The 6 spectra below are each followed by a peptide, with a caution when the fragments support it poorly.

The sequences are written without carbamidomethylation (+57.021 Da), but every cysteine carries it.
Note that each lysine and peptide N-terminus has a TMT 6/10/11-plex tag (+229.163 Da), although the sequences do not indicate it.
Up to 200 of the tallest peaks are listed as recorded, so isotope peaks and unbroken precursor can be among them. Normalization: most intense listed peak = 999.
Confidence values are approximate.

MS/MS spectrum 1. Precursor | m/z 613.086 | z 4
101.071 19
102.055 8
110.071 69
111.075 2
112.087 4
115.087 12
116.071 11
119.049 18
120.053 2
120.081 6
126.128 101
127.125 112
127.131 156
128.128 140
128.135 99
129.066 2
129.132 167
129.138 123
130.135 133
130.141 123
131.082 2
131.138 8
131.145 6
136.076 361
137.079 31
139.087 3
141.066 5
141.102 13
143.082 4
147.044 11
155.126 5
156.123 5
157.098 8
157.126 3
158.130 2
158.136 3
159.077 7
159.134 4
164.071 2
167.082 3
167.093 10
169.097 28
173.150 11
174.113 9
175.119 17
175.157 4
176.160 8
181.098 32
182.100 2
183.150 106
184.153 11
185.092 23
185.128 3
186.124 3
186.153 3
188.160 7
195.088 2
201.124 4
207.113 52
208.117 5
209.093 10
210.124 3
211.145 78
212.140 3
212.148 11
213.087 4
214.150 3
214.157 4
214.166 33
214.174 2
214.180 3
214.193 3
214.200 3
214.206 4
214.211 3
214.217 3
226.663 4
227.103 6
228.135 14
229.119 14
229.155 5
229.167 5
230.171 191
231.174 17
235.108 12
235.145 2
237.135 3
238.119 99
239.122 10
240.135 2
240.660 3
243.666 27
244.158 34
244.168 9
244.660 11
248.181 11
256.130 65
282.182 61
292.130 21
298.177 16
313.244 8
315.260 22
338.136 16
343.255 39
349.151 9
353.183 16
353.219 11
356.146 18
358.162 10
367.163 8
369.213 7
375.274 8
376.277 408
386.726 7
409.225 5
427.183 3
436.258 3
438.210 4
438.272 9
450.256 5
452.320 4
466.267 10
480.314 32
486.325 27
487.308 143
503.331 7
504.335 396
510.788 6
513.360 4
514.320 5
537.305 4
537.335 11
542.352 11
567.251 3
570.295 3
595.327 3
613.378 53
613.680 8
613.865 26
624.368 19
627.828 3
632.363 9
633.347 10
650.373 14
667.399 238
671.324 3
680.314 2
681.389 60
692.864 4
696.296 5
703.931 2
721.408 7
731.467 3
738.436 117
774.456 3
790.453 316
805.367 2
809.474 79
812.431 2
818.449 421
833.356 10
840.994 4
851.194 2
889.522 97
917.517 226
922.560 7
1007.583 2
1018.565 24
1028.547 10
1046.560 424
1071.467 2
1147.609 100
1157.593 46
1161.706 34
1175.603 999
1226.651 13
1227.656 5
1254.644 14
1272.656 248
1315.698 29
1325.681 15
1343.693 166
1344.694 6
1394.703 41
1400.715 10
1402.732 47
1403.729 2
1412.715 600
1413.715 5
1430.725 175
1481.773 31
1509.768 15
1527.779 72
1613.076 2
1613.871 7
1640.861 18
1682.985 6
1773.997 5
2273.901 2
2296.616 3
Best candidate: IHGSGHVEEPASPLAAYQK (99%)
Modified residues: only the fixed ones
Protein: Ankyrin-3 (ANK3, Q12955)
Position in protein: 4287-4305
Species: Homo sapiens
Marked peaks:
| m/z | ion |
|---|---|
| 101.07 | immonium Q |
| 102.06 | immonium E |
| 110.07 | immonium H |
| 111.08 | immonium H M+1 |
| 115.09 | internal-AA-28 |
| 126.13 | reporter |
| 127.13 | reporter |
| 127.13 | reporter |
| 128.13 | reporter |
| 128.14 | reporter |
| 129.13 | reporter |
| 129.14 | reporter |
| 130.14 | reporter |
| 130.14 | reporter |
| 131.08 | internal-AS-28 |
| 131.14 | reporter |
| 131.15 | reporter |
| 136.08 | immonium Y |
| 137.08 | immonium Y M+1 |
| 141.07 | internal-AS-18 |
| 141.10 | internal-PA-28 |
| 143.08 | internal-AA |
| 157.10 | internal-SP-28 |
| 159.08 | internal-AS |
| 167.08 | internal-SP-18 |
| 167.09 | internal-HG-28 |
| 169.10 | internal-PA |
| 183.15 | internal-PL-28 |
| 184.15 | internal-PL-28 M+1 |
| 185.09 | internal-SP |
| 185.13 | internal-LA |
| 195.09 | internal-HG |
| 201.12 | internal-VE-28 |
| 207.11 | internal-AY-28 |
| 208.12 | internal-AY-28 M+1 |
| 209.09 | internal-EP-18 |
| 211.15 | internal-PL |
| 212.15 | internal-PL M+1 |
| 227.10 | internal-EP |
| 229.12 | internal-VE |
| 230.17 | cleaved tag |
| 231.17 | cleaved tag M+1 |
| 235.11 | internal-AY |
| 237.14 | internal-HV |
| 238.12 | internal-PAS-18 |
| 239.12 | internal-PAS-18 M+1 |
| 240.66 | b2^2+ |
| 244.16 | y2-17^2+ |
| 244.66 | y2-17^2+ M+1 |
| 256.13 | internal-PAS |
| 282.18 | internal-PLA |
| 292.13 | internal-YQ |
| 298.18 | internal-SPL |
| 315.26 | a1 |
| 338.14 | internal-EEP-18 |
| 343.26 | b1 |
| 353.18 | internal-PASP |
| 353.22 | internal-PLAA |
| 356.15 | internal-EEP |
| 358.16 | internal-VEE |
| 369.21 | internal-ASPL |
| 376.28 | y1 |
| 427.18 | internal-EEPA |
| 450.26 | b7-18^2+ |
| 452.32 | a2 |
| 466.27 | internal-PASPL |
| 480.31 | b2 |
| 486.33 | y2-18 |
| 487.31 | y2-17 |
| 504.34 | y2 |
| 537.31 | internal-PASPLA |
| 537.34 | b3 |
| 624.37 | b4 |
| 627.83 | b10-18^2+ |
| 650.37 | y3-17 |
| 667.40 | y3 |
| 681.39 | b5 |
| 721.41 | y4-17 |
| 738.44 | y4 |
| 790.45 | a6 |
| 809.47 | y5 |
| 818.45 | b6 |
| 889.52 | a7 |
| 917.52 | b7 |
| 922.56 | y6 |
| 1018.57 | a8 |
| 1028.55 | b8-18 |
| 1046.56 | b8 |
| 1147.61 | a9 |
| 1157.59 | b9-18 |
| 1175.60 | b9 |
| 1254.64 | b10-18 |
| 1272.66 | b10 |
| 1315.70 | a11 |
| 1325.68 | b11-18 |
| 1343.69 | b11 |
| 1344.69 | b11 M+1 |
| 1402.73 | a12 |
| 1403.73 | a12 M+1 |
| 1412.72 | b12-18 |
| 1413.72 | b12-18 M+1 |
| 1430.73 | b12 |
| 1509.77 | b13-18 |
| 1527.78 | b13 |
| 1613.87 | y13-18 |
| 1640.86 | b14 |

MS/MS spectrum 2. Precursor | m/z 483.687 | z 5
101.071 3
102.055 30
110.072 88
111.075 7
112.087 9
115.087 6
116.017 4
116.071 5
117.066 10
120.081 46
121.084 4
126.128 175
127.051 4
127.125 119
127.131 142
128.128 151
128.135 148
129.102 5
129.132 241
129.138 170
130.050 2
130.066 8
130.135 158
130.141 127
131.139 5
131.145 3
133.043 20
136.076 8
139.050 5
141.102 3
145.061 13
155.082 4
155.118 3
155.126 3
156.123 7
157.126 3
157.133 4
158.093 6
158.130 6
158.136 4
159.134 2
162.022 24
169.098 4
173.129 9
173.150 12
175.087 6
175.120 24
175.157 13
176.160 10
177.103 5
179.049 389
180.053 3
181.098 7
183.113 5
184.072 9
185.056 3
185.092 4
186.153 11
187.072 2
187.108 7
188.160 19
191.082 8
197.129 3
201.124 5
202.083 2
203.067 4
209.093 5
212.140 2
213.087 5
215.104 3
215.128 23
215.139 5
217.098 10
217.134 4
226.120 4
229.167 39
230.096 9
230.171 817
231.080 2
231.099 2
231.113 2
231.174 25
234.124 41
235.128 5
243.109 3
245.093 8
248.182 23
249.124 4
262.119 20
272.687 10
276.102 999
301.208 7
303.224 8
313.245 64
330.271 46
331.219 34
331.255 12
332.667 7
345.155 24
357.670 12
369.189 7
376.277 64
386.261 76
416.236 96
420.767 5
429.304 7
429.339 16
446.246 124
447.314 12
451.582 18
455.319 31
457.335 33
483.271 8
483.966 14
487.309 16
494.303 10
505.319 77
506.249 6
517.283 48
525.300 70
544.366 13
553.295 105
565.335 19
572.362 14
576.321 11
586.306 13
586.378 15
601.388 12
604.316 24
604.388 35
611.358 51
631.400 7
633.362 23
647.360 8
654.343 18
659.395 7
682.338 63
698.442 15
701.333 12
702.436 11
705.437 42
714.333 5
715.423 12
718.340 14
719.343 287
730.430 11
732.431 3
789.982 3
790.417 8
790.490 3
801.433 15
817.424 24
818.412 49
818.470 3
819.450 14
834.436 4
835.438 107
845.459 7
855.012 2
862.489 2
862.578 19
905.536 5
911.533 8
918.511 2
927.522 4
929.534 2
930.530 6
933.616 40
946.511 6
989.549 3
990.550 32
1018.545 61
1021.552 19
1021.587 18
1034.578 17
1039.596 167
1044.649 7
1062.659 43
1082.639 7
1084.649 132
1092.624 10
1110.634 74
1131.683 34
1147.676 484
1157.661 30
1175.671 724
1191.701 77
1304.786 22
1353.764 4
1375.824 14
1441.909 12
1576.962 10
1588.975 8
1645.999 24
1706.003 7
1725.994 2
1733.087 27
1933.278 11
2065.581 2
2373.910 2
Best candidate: ADHEKALEEAKEK (99%)
Modified residues: only the fixed ones
Protein: Mannosyl-oligosaccharide 1,2-alpha-mannosidase IB (MAN1A2, O60476)
Position in protein: 113-125
Species: Homo sapiens
Marked peaks:
| m/z | ion |
|---|---|
| 102.06 | immonium E |
| 110.07 | immonium H |
| 111.08 | immonium H M+1 |
| 126.13 | reporter |
| 127.13 | reporter |
| 127.13 | reporter |
| 128.13 | reporter |
| 128.14 | reporter |
| 129.13 | reporter |
| 129.14 | reporter |
| 130.14 | reporter |
| 130.14 | reporter |
| 131.14 | reporter |
| 131.15 | reporter |
| 230.17 | cleaved tag |
| 301.21 | b1 |
| 332.67 | b4-18^2+ |
| 376.28 | y1 |
| 416.24 | b2 |
| 487.31 | y2-18 |
| 505.32 | y2 |
| 525.30 | a3 |
| 553.30 | b3 |
| 654.34 | a4 |
| 682.34 | b4 |
| 862.58 | y3 |
| 933.62 | y4 |
| 1021.59 | b5-18 |
| 1039.60 | b5 |
| 1044.65 | y5-18 |
| 1062.66 | y5 |
| 1082.64 | a6 |
| 1092.62 | b6-18 |
| 1110.63 | b6 |
| 1191.70 | y6 |
| 1304.79 | y7 |
| 1375.82 | y8 |
| 1733.09 | y9 |

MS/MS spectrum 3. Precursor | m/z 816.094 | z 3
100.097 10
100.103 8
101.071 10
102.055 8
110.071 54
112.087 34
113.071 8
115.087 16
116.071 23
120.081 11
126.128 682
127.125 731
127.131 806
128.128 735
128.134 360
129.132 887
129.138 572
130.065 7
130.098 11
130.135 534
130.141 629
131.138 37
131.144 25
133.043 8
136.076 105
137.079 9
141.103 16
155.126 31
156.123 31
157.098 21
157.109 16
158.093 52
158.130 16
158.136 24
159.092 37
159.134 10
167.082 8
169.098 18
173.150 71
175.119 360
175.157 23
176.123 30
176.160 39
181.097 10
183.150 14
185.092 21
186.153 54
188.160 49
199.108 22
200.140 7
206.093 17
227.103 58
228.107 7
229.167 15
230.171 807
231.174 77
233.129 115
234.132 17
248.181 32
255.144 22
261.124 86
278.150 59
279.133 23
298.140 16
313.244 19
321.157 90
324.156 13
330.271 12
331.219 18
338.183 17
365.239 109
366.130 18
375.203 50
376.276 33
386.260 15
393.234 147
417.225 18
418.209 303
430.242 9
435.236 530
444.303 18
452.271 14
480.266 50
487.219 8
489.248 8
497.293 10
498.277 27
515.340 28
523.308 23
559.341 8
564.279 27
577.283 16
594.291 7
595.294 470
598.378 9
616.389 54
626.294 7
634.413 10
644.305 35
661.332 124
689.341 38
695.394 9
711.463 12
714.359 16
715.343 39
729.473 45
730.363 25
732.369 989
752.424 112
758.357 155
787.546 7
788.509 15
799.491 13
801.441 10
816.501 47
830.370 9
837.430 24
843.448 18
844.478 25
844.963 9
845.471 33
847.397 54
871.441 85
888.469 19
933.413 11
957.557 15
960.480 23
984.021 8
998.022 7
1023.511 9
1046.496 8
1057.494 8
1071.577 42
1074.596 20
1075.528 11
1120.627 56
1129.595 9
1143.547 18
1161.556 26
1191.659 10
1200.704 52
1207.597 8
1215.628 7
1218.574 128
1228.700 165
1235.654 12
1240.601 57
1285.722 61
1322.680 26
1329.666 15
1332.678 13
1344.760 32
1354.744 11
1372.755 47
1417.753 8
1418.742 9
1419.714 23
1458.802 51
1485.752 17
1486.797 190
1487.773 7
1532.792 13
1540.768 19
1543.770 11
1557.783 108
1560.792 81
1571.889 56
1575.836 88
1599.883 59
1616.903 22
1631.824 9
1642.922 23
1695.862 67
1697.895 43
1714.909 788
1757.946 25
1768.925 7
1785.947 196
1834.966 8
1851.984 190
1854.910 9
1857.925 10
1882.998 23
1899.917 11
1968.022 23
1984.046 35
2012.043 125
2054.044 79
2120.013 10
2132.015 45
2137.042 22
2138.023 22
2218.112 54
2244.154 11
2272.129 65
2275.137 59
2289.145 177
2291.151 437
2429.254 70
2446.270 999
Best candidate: YSDYIKGSNLDAPEPYR (99%)
Modified residues: only the fixed ones
Protein: DNA (cytosine-5)-methyltransferase 1 (DNMT1, P26358)
Position in protein: 976-992
Species: Homo sapiens
Marked peaks:
| m/z | ion |
|---|---|
| 102.06 | immonium E |
| 112.09 | immonium R-17 |
| 126.13 | reporter |
| 127.13 | reporter |
| 127.13 | reporter |
| 128.13 | reporter |
| 128.13 | reporter |
| 129.13 | reporter |
| 129.14 | reporter |
| 130.14 | reporter |
| 130.14 | reporter |
| 131.14 | reporter |
| 131.14 | reporter |
| 136.08 | immonium Y |
| 137.08 | immonium Y M+1 |
| 141.10 | internal-AP-28 |
| 157.11 | y1-18 |
| 158.09 | y1-17 |
| 169.10 | internal-AP |
| 175.12 | y1 |
| 176.12 | y1 M+1 |
| 199.11 | internal-PE-28 |
| 227.10 | internal-PE |
| 228.11 | internal-PE M+1 |
| 230.17 | cleaved tag |
| 231.17 | cleaved tag M+1 |
| 233.13 | internal-PY-28 |
| 234.13 | internal-PY-28 M+1 |
| 261.12 | internal-PY |
| 298.14 | internal-APE |
| 321.16 | y2-17 |
| 324.16 | internal-PEP |
| 338.18 | y2 |
| 365.24 | a1 |
| 366.13 | internal-SDY |
| 393.23 | b1 |
| 417.23 | y3-18 |
| 418.21 | y3-17 |
| 435.24 | y3 |
| 452.27 | a2 |
| 480.27 | b2 |
| 487.22 | internal-PEPY |
| 564.28 | y4 |
| 577.28 | b3-18 |
| 595.29 | b3 |
| 634.41 | internal-YIK |
| 644.31 | y5-17 |
| 661.33 | y5 |
| 714.36 | y6-18 |
| 715.34 | y6-17 |
| 730.36 | a4 |
| 732.37 | y6 |
| 758.36 | b4 |
| 830.37 | y7-17 |
| 843.45 | a5 |
| 844.96 | y13^2+ |
| 847.40 | y7 |
| 871.44 | b5 |
| 960.48 | y8 |
| 1057.49 | y9-17 |
| 1143.55 | y10-18 |
| 1161.56 | y10 |
| 1200.70 | a6 |
| 1218.57 | y11 |
| 1228.70 | b6 |
| 1285.72 | b7 |
| 1344.76 | a8 |
| 1354.74 | b8-18 |
| 1372.76 | b8 |
| 1458.80 | a9 |
| 1486.80 | b9 |
| 1571.89 | a10 |
| 1575.84 | y12 |
| 1599.88 | b10 |
| 1697.90 | b11-17 |
| 1714.91 | b11 |
| 1757.95 | a12 |
| 1768.93 | b12-17 |
| 1785.95 | b12 |
| 1834.97 | y14-17 |
| 1851.98 | y14 |
| 1883.00 | b13 |
| 1984.05 | a14 |
| 2012.04 | b14 |
| 2054.04 | y16 |
| 2446.27 | precursor |

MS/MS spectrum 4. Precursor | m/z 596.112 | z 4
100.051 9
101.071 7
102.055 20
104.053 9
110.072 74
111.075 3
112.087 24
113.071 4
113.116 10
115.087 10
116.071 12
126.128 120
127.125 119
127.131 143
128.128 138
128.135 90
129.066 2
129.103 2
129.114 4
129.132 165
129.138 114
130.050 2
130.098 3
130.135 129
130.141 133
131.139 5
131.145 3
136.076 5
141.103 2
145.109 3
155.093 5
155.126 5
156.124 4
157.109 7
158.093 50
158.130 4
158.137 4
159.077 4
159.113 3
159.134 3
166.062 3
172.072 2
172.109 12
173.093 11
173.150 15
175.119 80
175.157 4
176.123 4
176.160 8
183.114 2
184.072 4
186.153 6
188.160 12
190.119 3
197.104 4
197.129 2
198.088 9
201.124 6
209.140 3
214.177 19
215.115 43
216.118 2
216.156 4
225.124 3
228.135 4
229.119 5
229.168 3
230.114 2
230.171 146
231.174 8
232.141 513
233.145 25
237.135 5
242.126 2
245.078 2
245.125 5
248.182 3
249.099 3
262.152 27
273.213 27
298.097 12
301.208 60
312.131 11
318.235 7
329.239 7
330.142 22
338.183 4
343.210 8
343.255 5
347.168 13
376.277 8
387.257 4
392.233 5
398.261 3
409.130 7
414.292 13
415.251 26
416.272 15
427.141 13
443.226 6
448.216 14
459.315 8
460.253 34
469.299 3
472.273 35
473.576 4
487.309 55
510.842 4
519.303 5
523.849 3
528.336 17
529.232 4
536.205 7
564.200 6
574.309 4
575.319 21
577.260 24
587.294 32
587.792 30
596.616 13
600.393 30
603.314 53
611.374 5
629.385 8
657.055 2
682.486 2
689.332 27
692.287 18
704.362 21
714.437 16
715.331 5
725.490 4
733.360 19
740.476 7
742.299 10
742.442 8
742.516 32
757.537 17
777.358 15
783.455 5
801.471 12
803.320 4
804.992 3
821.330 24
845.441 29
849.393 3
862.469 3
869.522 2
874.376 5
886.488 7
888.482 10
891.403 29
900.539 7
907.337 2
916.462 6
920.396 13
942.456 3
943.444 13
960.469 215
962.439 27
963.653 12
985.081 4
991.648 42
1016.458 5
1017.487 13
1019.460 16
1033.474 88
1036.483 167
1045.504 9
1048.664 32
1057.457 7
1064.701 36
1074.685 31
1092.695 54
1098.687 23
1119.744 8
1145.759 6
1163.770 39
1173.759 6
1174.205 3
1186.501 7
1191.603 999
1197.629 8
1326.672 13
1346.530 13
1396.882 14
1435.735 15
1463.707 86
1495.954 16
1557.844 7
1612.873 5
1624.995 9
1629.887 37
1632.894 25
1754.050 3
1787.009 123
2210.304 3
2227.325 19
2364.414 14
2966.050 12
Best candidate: AINTQEVAVKEKHAR (90%)
Modified residues: only the fixed ones
Protein: Huntingtin-interacting protein 1 (HIP1, O00291)
Position in protein: 47-61
Species: Homo sapiens
Marked peaks:
| m/z | ion |
|---|---|
| 101.07 | immonium Q |
| 102.06 | immonium E |
| 110.07 | immonium H |
| 111.08 | immonium H M+1 |
| 112.09 | immonium R-17 |
| 126.13 | reporter |
| 127.13 | reporter |
| 127.13 | reporter |
| 128.13 | reporter |
| 128.14 | reporter |
| 129.11 | immonium R |
| 129.13 | reporter |
| 129.14 | reporter |
| 130.14 | reporter |
| 130.14 | reporter |
| 131.14 | reporter |
| 131.15 | reporter |
| 157.11 | y1-18 |
| 158.09 | y1-17 |
| 175.12 | y1 |
| 176.12 | y1 M+1 |
| 230.17 | cleaved tag |
| 231.17 | cleaved tag M+1 |
| 273.21 | a1 |
| 301.21 | b1 |
| 414.29 | b2 |
| 528.34 | b3 |
| 611.37 | b4-18 |
| 629.39 | b4 |
| 740.48 | y4 |
| 869.52 | y5 |
| 886.49 | b6 |
| 1396.88 | y8 |
| 1495.95 | y9 |
| 1625.00 | y10 |

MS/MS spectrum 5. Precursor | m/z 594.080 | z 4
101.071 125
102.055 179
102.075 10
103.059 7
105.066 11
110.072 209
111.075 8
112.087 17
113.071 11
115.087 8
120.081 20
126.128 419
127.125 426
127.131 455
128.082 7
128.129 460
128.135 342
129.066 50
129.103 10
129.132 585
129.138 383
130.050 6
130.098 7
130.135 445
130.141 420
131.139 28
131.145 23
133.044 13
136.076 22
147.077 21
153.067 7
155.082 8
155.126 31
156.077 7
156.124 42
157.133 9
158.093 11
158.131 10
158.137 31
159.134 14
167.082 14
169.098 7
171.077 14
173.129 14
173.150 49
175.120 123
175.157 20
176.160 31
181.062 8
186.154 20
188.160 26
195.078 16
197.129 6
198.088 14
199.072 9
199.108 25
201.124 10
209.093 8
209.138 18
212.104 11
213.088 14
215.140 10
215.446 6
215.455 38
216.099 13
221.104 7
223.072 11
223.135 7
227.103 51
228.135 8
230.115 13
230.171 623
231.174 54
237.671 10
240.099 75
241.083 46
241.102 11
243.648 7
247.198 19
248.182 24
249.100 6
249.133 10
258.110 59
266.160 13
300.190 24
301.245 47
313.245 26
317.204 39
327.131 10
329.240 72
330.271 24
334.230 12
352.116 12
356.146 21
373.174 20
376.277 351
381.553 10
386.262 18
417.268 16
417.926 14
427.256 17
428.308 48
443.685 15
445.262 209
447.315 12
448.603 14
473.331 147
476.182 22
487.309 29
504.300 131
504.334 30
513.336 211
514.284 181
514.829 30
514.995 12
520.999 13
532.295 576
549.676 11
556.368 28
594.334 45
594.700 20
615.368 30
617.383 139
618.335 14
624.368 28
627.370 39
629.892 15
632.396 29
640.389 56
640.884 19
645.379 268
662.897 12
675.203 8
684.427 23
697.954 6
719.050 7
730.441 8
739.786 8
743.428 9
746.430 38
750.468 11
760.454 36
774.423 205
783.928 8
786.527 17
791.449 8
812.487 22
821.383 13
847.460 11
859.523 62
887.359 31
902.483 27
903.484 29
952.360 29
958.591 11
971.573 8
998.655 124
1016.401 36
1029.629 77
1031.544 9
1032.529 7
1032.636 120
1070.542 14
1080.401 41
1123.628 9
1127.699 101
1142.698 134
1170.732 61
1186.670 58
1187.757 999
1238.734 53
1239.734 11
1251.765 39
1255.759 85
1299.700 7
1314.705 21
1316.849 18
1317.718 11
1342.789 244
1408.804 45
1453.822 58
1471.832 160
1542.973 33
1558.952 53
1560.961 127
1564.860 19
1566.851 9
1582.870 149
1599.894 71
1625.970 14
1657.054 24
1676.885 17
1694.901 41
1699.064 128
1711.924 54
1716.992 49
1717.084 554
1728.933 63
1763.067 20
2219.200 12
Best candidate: SQSIEQESQEKQHK (99%)
Modified residues: only the fixed ones
Protein: Pre-mRNA-splicing factor 38B (PRPF38B, Q5VTL8)
Position in protein: 527-540
Species: Homo sapiens
Marked peaks:
| m/z | ion |
|---|---|
| 101.07 | immonium Q |
| 102.06 | immonium E |
| 102.08 | immonium Q M+1 |
| 103.06 | immonium E M+1 |
| 110.07 | immonium H |
| 111.08 | immonium H M+1 |
| 126.13 | reporter |
| 127.13 | reporter |
| 127.13 | reporter |
| 128.13 | reporter |
| 128.14 | reporter |
| 129.13 | reporter |
| 129.14 | reporter |
| 130.14 | reporter |
| 130.14 | reporter |
| 131.14 | reporter |
| 131.15 | reporter |
| 230.17 | cleaved tag |
| 231.17 | cleaved tag M+1 |
| 317.20 | b1 |
| 376.28 | y1 |
| 417.27 | a2 |
| 427.26 | b2-18 |
| 445.26 | b2 |
| 504.30 | a3 |
| 513.34 | y2 |
| 514.28 | b3-18 |
| 532.30 | b3 |
| 615.37 | internal-QEK |
| 617.38 | a4 |
| 624.37 | y3-17 |
| 627.37 | b4-18 |
| 645.38 | b4 |
| 662.90 | y7-18^2+ |
| 743.43 | internal-QEKQ |
| 746.43 | a5 |
| 774.42 | b5 |
| 791.45 | y9-18^2+ |
| 902.48 | b6 |
| 903.48 | b6 M+1 |
| 998.66 | y4 |
| 1127.70 | y5 |
| 1238.73 | y6-17 |
| 1239.73 | y6-17 M+1 |
| 1255.76 | y6 |
| 1342.79 | y7 |
| 1453.82 | y8-18 |
| 1471.83 | y8 |
| 1582.87 | y9-17 |
| 1599.89 | y9 |
| 1728.93 | y10 |

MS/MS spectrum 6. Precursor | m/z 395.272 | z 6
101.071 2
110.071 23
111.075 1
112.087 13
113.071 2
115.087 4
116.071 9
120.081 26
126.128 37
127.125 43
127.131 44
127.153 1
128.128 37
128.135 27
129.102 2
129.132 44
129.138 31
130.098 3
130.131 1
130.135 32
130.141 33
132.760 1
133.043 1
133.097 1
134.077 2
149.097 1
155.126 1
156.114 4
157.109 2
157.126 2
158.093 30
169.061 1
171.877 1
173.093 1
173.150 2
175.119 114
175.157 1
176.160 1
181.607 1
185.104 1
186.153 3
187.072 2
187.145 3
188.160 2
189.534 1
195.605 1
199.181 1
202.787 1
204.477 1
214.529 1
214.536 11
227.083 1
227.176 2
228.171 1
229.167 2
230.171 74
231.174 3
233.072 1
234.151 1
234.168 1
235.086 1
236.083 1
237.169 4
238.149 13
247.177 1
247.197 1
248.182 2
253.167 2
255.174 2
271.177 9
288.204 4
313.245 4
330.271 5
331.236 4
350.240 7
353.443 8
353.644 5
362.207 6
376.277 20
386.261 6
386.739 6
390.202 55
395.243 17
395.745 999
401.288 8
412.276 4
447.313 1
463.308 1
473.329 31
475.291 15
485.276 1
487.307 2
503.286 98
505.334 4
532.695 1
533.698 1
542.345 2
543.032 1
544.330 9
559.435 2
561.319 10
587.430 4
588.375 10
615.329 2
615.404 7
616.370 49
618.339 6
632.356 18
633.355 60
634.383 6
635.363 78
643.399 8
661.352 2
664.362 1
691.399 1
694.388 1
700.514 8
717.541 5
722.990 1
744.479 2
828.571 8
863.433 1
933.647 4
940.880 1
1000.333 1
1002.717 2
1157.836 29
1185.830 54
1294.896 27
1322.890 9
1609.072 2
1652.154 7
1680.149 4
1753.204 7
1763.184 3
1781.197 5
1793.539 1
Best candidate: no peptide assigned

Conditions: The sample comes from Homo sapiens. Cleaved with trypsin. The data come from Q Exactive HF-X. Peaks come from MaxQuant's processed lists, in which most multiply charged fragments are given as 1+.